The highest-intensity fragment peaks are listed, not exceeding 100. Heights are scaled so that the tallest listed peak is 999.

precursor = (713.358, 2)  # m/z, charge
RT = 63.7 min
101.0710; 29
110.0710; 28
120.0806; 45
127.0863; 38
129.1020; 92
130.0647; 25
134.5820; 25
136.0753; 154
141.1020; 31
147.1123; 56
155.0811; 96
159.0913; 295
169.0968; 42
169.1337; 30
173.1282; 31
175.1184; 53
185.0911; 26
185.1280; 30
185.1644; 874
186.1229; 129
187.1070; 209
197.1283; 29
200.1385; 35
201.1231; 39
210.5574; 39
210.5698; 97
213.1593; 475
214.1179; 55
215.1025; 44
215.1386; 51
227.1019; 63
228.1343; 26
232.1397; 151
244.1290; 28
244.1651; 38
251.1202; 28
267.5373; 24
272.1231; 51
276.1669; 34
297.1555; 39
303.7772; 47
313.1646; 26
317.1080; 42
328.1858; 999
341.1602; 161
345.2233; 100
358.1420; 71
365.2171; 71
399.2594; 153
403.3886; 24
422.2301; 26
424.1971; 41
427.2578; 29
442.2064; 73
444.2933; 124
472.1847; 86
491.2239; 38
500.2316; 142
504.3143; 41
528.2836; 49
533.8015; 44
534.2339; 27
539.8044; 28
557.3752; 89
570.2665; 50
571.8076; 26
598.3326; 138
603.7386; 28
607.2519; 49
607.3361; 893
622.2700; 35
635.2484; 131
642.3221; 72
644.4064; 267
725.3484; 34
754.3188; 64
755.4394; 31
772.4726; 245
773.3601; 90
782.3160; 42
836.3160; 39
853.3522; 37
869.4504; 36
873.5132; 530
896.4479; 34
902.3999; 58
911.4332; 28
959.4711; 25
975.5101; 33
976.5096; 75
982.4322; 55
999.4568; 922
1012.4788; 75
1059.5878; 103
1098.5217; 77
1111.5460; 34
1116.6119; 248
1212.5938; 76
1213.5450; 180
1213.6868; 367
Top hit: LVDVPEMNYFAK [confident, 99%]
Molecular formula: C66H100N14O19S | Share of listed intensity explained: 44% | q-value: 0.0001 | Protein: Long-chain-fatty-acid--CoA ligase (LOC116286490, A0A6P8H8X4) | Precursor neutral mass: 1424.701 Da | Residues the ladder does not order: L1-V2, F10-A11
Ion assignments: 120.0806 (immonium F); 129.1020 (y1-H2O); 136.0753 (immonium Y); 147.1123 (y1); 185.1644 (a2); 200.1385 (y2-H2O); 201.1231 (y2-NH3); 213.1593 (b2); 328.1858 (b3); 358.1420 (internal PEM); 365.2171 (y3); 399.2594 (a4); 427.2578 (b4); 472.1847 (internal PEMN); 491.2239 (y8-H2O^2); 500.2316 (y8^2); 528.2836 (y4); 635.2484 (internal PEMNY); 642.3221 (y5); 773.3601 (y6); 782.3160 (internal PEMNYF); 902.3999 (y7); 982.4322 (y8-NH3); 999.4568 (y8); 1098.5217 (y9); 1213.5450 (y10)
Further peaks fit a co-eluting peptide: IVPGWTQSIVIGR, charge 2, m/z 713.41; its peaks: 175.1184 (y1); 232.1397 (y2); 345.2233 (y3); 444.2933 (y4); 557.3752 (y5); 644.4064 (y6); 869.4504 (b8); 873.5132 (y8); 1059.5878 (y9); 1116.6119 (y10)

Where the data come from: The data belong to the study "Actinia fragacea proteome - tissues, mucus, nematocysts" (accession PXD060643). The sample material stems from Actinia fragacea. Experimental condition: material: nematocysts; extract: SDT buffer protein extract, trypsin digest. Protease: trypsin. The instrument in this experiment was Q Exactive HF.